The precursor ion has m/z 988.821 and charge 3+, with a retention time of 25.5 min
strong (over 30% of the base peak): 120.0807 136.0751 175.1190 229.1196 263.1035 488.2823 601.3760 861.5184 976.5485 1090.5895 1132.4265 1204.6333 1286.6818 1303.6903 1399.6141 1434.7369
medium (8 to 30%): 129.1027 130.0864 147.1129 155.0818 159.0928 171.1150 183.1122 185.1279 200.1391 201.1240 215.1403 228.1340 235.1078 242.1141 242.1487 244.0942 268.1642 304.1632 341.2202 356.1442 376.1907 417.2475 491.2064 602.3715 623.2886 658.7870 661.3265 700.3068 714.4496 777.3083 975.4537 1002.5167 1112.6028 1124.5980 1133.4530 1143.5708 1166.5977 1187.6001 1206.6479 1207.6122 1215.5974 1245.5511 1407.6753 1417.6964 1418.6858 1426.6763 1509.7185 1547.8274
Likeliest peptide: FDLDGDNPEEIATIMVNNDFILAIER
Estimated confidence: 50%
Alternative assignments: FDLDGDNPEEIATIMVNNDFILALER (prob. 50%)
These differ only by I and L, which have the same mass.
Precursor neutral mass: 2963.441 Da
Fragment ions for the first candidate:
y(10)	1204.6333
immonium F	120.0807
y(12)	1434.7369
y(1)	175.1190
y(11)	1303.6903
y(7)	861.5184
b(10)	1132.4265
y(5)	601.3760
b(2)	263.1035
y(4)	488.2823
b(13)-H2O	1399.6141
y(9)	1090.5895
DL internal	229.1196
y(8)	976.5485
y(11)-NH3	1286.6818
y(10)-NH3	1187.6001
y(6)	714.4496
y(2)	304.1632
y(3)	417.2475
TI internal	215.1403
b(4)	491.2064
DL-CO internal	201.1240
b(7)	777.3083
PEE internal	356.1442
b(11)	1245.5511
a(2)	235.1078
y(13)	1547.8274
b(3)	376.1907
IA internal	185.1279
y(12)-NH3	1417.6964

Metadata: Sample conditions: strain: H9c2. Cleaved with trypsin. Fragmented using HCD.